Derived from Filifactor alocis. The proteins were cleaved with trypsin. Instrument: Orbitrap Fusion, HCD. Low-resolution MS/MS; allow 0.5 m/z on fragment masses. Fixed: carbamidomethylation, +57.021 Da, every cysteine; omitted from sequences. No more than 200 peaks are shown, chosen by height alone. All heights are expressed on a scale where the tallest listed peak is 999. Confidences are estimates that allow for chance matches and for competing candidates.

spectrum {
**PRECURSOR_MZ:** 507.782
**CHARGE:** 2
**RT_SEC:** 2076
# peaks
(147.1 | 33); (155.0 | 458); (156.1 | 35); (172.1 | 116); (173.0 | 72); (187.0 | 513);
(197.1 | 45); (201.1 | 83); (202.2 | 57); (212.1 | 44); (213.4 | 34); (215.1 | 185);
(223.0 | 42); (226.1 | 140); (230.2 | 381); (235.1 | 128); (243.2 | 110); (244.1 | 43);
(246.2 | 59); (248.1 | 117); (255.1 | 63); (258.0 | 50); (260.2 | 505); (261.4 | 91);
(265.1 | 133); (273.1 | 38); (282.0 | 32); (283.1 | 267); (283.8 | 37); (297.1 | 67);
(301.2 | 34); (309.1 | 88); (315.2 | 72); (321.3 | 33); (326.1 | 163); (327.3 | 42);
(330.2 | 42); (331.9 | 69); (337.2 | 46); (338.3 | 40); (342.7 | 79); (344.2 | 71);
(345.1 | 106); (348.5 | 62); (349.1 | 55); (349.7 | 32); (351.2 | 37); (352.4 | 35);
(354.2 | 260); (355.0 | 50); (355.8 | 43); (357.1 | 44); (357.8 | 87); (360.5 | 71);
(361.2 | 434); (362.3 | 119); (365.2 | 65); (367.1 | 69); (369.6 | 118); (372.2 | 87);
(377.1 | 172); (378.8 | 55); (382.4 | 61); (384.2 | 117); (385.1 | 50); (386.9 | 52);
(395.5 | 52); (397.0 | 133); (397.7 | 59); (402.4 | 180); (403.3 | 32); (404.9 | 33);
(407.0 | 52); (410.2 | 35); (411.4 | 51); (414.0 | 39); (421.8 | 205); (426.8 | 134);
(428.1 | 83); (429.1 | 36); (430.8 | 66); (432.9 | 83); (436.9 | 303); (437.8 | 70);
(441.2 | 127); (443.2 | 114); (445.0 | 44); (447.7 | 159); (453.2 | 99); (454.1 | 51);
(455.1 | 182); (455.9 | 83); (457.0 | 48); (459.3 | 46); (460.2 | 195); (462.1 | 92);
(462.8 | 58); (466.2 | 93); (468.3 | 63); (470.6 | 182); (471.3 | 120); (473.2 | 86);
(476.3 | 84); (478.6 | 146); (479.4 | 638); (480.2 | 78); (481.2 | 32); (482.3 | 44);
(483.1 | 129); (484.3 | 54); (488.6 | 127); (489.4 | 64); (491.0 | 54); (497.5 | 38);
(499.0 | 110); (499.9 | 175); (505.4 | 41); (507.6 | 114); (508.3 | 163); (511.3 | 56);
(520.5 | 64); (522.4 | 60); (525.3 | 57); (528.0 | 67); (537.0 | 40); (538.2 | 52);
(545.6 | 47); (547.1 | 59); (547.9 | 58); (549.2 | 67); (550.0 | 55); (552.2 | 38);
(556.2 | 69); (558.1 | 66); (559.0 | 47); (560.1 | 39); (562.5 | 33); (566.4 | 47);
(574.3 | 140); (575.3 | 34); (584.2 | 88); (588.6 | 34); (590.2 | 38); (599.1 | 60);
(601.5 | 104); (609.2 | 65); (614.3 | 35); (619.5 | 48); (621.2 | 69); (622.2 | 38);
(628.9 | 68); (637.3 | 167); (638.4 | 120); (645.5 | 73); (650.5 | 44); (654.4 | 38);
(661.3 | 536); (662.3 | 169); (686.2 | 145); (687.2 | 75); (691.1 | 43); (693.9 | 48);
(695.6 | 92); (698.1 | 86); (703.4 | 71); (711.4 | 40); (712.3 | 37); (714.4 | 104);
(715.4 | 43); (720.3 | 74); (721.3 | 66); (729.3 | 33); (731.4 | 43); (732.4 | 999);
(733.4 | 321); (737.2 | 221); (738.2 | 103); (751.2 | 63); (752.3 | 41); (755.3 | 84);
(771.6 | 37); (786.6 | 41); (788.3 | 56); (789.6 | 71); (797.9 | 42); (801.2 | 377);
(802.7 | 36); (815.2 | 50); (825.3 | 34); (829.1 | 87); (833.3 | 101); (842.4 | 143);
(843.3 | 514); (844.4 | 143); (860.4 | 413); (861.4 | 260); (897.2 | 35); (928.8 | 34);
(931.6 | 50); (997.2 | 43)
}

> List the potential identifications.
GPQASNVTKL, 99%

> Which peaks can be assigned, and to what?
[(155.0, "b2"), (255.1, "a3"), (260.2, "y2"), (265.1, "b3-H2O"), (283.1, "b3"), (326.1, "a4"), (354.2, "b4"), (361.2, "y3"), (362.3, "y3 isotope"), (441.2, "b5"), (443.2, "y4-NH3"), (460.2, "y4"), (479.4, "y9++"), (574.3, "y5"), (575.3, "y5 isotope"), (661.3, "y6"), (662.3, "y6 isotope"), (714.4, "y7-H2O"), (732.4, "y7"), (733.4, "y7 isotope"), (755.3, "b8"), (842.4, "y8-H2O"), (860.4, "y8"), (861.4, "y8 isotope")]

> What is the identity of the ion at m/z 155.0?
m/z 155.0: b2, the first 2 residues (GP), charge 1+.